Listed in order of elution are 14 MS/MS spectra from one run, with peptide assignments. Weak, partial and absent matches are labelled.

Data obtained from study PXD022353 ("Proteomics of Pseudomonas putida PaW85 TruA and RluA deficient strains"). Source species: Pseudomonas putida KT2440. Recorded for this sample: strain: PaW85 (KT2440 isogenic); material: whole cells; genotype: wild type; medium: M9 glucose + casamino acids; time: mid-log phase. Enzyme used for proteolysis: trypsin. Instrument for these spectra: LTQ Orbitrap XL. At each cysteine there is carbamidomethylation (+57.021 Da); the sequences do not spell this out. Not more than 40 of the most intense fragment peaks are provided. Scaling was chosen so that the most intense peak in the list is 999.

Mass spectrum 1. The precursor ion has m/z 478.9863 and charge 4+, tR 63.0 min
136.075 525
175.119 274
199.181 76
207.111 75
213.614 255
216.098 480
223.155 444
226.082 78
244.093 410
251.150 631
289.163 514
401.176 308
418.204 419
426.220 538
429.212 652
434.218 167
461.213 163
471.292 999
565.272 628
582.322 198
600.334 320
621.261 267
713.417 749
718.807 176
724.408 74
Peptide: HLLITGGHGDEDEIHNR (90%)
Theoretical neutral mass: 1911.9187 Da
Precursor error: -1.4 ppm
Share of listed intensity explained: 35%
Order not shown by the fragments: H1-L2, T5-I14
Peak assignments: 251.150 = b2+; 426.220 = y3+; 289.163 = y2+; 216.098 = internal TGG; 223.155 = a2+; 175.119 = y1+; 213.614 = y3++; 718.807 = y13++

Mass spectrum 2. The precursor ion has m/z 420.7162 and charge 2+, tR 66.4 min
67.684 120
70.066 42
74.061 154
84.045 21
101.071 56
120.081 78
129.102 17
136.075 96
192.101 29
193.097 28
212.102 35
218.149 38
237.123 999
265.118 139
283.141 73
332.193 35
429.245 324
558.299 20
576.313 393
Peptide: TYFPNAK (99%)
Theoretical neutral mass: 839.4178 Da
Precursor error: +0.1 ppm
Share of listed intensity explained: 90%
Order not shown by the fragments: T1-Y2, A6-K7
Peak assignments: 237.123 = a2+; 576.313 = y5+; 429.245 = y4+; 74.061 = a1+; 265.118 = b2+; 136.075 = immonium Y; 120.081 = immonium F; 283.141 = internal PNA; 70.066 = immonium P; 218.149 = y2+; 212.102 = internal PN; 332.193 = y3+; 129.102 = y1-H2O+

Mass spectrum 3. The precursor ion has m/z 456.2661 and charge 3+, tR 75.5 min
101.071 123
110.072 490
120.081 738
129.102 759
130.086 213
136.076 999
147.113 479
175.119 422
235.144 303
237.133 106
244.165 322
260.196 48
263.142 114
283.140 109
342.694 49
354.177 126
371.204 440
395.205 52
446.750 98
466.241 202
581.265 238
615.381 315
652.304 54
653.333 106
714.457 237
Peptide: GKANPGQVNQLLK (99%)
Theoretical neutral mass: 1365.7728 Da
Precursor error: +2.6 ppm
Share of listed intensity explained: 43%
Order not shown by the fragments: G1-N4, P5-G6, N9-L11
Peak assignments: 129.102 = y1-H2O+; 147.113 = y1+; 371.204 = b4+; 615.381 = y5+; 714.457 = y6+; 130.086 = y1-NH3+; 354.177 = b4-NH3+; 101.071 = immonium Q; 263.142 = b6++; 283.140 = internal ANP; 653.333 = b7+; 260.196 = y2+
Likely co-fragmented peptide: YVVHNVADAYGR (3+, m/z 455.23): 175.119 = y1+; 395.205 = y3+; 466.241 = y4+; 581.265 = y5+; 652.304 = y6+

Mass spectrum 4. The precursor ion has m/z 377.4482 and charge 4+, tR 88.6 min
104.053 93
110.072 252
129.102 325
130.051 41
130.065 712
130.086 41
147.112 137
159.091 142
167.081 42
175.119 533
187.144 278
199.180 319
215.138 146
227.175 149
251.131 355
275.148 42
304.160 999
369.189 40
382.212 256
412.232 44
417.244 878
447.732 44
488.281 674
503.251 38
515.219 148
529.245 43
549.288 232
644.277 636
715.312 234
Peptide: LLEGAEMTLHAGHK (90%)
Theoretical neutral mass: 1505.7660 Da
Precursor error: -1.6 ppm
Share of listed intensity explained: 25%
Order not shown by the fragments: E3-E6, T8-L9, A11-H13
Peak assignments: 129.102 = y1-H2O+; 199.180 = a2+; 382.212 = y7++; 110.072 = immonium H; 549.288 = y5+; 227.175 = b2+; 147.112 = y1+; 104.053 = immonium M; 412.232 = y4+; 447.732 = y8++; 275.148 = y5++; 130.086 = y1-NH3+; 503.251 = y9-H2O++

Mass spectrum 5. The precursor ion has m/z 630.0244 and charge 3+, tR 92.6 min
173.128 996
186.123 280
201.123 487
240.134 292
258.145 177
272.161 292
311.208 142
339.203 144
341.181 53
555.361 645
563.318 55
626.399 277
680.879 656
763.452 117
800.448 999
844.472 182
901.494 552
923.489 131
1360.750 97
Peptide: SIAAGKPVAAVCHAPAVLR (90%)
Theoretical neutral mass: 1887.0513 Da
Precursor error: +0.1 ppm
Share of listed intensity explained: 86%
Order not shown by the fragments: S1-I2, A4-K6, P7-V11, P15-R19
Peak assignments: 800.448 = y16-NH3++; 173.128 = a2+; 680.879 = y13++; 555.361 = y5+; 201.123 = b2+; 272.161 = b3+; 240.134 = internal APA; 186.123 = internal GK; 626.399 = y6+; 844.472 = y17++; 339.203 = internal PVAA; 923.489 = y8+; 763.452 = y7+; 1360.750 = y13+; 563.318 = y17+++

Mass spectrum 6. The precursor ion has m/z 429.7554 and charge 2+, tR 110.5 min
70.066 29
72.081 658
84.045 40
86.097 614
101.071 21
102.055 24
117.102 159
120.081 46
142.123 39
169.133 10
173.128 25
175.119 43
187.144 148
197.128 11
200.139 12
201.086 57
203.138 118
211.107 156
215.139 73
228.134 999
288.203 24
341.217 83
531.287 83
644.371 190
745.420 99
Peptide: LTLNELR (98%)
Theoretical neutral mass: 857.4971 Da
Precursor error: -1.0 ppm
Share of listed intensity explained: 36%
Order not shown by the fragments: N4-E5
Peak assignments: 86.097 = immonium L/I; 644.371 = y5+; 187.144 = a2+; 745.420 = y6+; 531.287 = y4+; 215.139 = b2+; 175.119 = y1+; 84.045 = immonium E-H2O; 288.203 = y2+; 102.055 = immonium E; 197.128 = b2-H2O+

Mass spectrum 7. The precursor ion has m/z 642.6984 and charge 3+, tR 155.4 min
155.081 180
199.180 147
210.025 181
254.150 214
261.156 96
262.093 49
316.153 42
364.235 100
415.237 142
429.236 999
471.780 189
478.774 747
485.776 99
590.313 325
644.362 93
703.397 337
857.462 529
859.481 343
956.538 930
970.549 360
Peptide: LLHIHENIPGVLSEINK (90%)
Theoretical neutral mass: 1925.0734 Da
Precursor error: -0.0 ppm
Share of listed intensity explained: 89%
Order not shown by the fragments: L1-H3, I4-N7, G10-V11, S13-I15, N16-K17
Peak assignments: 429.236 = b7++; 956.538 = y9+; 478.774 = y9++; 857.462 = b7+; 970.549 = b8+; 859.481 = y8+; 703.397 = y6+; 590.313 = y5+; 254.150 = internal PGV; 155.081 = internal PG; 199.180 = a2+; 364.235 = b3+; 485.776 = b8++; 261.156 = y2+

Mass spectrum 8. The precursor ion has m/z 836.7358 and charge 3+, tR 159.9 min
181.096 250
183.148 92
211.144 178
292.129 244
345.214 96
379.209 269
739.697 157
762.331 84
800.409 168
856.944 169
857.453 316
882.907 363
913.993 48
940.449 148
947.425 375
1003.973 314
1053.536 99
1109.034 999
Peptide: YQPLIEGALGNCQVRDEADGFR (90%)
Theoretical neutral mass: 2507.1863 Da
Precursor error: -0.3 ppm
Share of listed intensity explained: 70%
Order not shown by the fragments: Y1-Q2, P3-L4, G7-L9, G10-D19, G20-R22
Peak assignments: 1109.034 = y20++; 947.425 = y17++; 882.907 = y16++; 1003.973 = y18++; 379.209 = y3+; 292.129 = b2+; 211.144 = internal PL; 739.697 = y20+++; 183.148 = internal PL-CO; 762.331 = y13++

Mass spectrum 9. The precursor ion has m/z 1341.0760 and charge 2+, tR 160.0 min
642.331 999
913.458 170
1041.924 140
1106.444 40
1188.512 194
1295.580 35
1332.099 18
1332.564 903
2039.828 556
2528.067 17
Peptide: NLLEEGCAWAYADCDRDGPQGQR (60%)
Peak assignments: 642.331 = y6+; 1332.564 = prec-NH3++; 2039.828 = b17+; 1188.512 = y10+; 913.458 = y8+; 1041.924 = y18++; 1106.444 = y19++

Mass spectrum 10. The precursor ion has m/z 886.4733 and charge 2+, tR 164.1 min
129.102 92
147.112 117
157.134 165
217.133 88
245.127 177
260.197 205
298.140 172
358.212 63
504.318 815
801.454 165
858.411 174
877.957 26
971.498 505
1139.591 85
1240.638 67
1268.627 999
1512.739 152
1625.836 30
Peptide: RMVNVEELPAEPFLK (90%)
Theoretical neutral mass: 1770.9338 Da
Precursor error: -1.0 ppm
Share of listed intensity explained: 96%
Order not shown by the fragments: R1-E7, P9-A10, P12-F13
Peak assignments: 1268.627 = b11+; 504.318 = y4+; 971.498 = b8+; 260.197 = y2+; 245.127 = internal PF; 858.411 = b7+; 298.140 = internal PAE; 801.454 = y7+; 1512.739 = b13+; 147.112 = y1+; 129.102 = y1-H2O+; 217.133 = internal PF-CO; 1139.591 = b10+; 1240.638 = a11+; 358.212 = internal PFL; 1625.836 = b14+; 877.957 = prec-NH3++

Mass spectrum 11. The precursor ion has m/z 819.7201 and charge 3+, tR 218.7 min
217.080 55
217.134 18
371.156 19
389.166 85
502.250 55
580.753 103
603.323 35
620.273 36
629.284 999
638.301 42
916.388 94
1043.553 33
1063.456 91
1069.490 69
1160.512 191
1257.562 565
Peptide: TDTAIYTGYTIPPFYDSMCLK (90%)
Theoretical neutral mass: 2456.1280 Da
Precursor error: +4.3 ppm
Share of listed intensity explained: 97%
Order not shown by the fragments: T1-D2, T3-A4, Y6-I11, Y15-D16, S17-K21
Peak assignments: 629.284 = y10++; 1257.562 = y10+; 1160.512 = y9+; 580.753 = y9++; 916.388 = y7+; 1063.456 = y8+; 389.166 = b4+; 1069.490 = b10-H2O+; 502.250 = b5+; 217.080 = b2+; 638.301 = y5+; 620.273 = y10-H2O++; 371.156 = b4-H2O+

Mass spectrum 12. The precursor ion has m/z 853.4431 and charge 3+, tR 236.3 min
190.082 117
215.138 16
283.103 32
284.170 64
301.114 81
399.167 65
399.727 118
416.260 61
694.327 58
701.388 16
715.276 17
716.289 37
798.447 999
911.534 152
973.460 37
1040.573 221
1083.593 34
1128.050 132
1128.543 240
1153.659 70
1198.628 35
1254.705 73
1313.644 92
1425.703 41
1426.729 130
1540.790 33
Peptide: SNKEDNTALMSLTIEIPGLDALGR (90%)
Theoretical neutral mass: 2557.3058 Da
Precursor error: +0.7 ppm
Share of listed intensity explained: 61%
Order not shown by the fragments: S1-L9, M10-L12, G18-D20, A21-R24
Peak assignments: 798.447 = y8+; 1040.573 = y10+; 911.534 = y9+; 399.727 = y8++; 1254.705 = y12+; 1153.659 = y11+; 416.260 = y4+; 694.327 = b13-H2O++; 973.460 = b9+; 215.138 = internal LT; 701.388 = y7+

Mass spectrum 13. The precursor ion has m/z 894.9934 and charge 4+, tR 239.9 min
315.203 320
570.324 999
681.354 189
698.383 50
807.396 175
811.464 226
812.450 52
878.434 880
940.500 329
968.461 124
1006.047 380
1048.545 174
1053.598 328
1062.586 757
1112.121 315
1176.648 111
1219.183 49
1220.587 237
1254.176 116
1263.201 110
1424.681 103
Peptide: IDLEVAPHTLIPRPDTELLVETALELQPASPAK (85%)
Theoretical neutral mass: 3575.9451 Da
Precursor error: -0.2 ppm
Share of listed intensity explained: 68%
Order not shown by the fragments: I1-V5, A6-L18, T22-A23, Q27-S30, P31-K33
Peak assignments: 570.324 = b5+; 1062.586 = b19++; 1006.047 = b18++; 940.500 = y9+; 1053.598 = y10+; 315.203 = y3+; 1112.121 = b20++; 811.464 = y8+; 681.354 = y7-NH3+; 1254.176 = b23-NH3++; 1176.648 = b21++; 698.383 = y7+

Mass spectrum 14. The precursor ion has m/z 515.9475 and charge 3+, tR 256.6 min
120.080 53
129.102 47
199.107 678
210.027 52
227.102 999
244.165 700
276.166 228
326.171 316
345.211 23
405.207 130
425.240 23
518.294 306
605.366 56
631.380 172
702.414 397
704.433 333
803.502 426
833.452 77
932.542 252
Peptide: LSVADNIMAILETR (90%)
Theoretical neutral mass: 1544.8232 Da
Precursor error: -1.7 ppm
Share of listed intensity explained: 25%
Order not shown by the fragments: L1-I7, T13-R14
Peak assignments: 702.414 = y6+; 518.294 = y4+; 276.166 = y2+; 631.380 = y5+; 405.207 = y3+; 833.452 = y7+